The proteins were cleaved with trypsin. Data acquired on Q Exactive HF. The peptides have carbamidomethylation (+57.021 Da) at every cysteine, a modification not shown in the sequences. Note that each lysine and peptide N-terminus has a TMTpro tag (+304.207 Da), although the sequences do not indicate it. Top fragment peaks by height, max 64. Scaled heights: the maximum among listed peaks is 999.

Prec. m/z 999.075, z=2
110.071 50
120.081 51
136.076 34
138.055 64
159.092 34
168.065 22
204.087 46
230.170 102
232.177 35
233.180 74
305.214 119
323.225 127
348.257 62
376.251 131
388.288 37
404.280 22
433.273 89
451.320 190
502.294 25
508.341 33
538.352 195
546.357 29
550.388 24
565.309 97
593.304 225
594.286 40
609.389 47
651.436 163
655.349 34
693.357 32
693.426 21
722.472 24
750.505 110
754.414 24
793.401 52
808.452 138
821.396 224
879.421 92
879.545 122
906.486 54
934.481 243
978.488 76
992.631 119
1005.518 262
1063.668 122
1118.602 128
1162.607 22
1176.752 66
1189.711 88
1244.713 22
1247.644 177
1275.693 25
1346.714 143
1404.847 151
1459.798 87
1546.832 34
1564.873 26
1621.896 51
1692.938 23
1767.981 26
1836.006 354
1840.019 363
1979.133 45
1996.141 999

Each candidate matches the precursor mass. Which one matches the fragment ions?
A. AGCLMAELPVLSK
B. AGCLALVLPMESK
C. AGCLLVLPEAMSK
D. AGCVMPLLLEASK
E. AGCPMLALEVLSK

E
b and y ions matched to peaks: 14 for A, 10 for B, 10 for C, 11 for D and 22 for E.

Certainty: almost certain
What each peak is:
305.214	whole tag
348.257	a1
376.251	b1
433.273	b2
451.320	y1
538.352	y2
565.309	a3
593.304	b3
651.436	y3
655.349	int. PMLALE
750.505	y4
793.401	a5
821.396	b5
879.545	y5
906.486	a6
934.481	b6
992.631	y6
1005.518	b7
1063.668	y7
1118.602	b8
1176.752	y8
1247.644	b9
1346.714	b10
1404.847	y10
1459.798	b11
1546.832	b12
1564.873	y11
1621.896	y12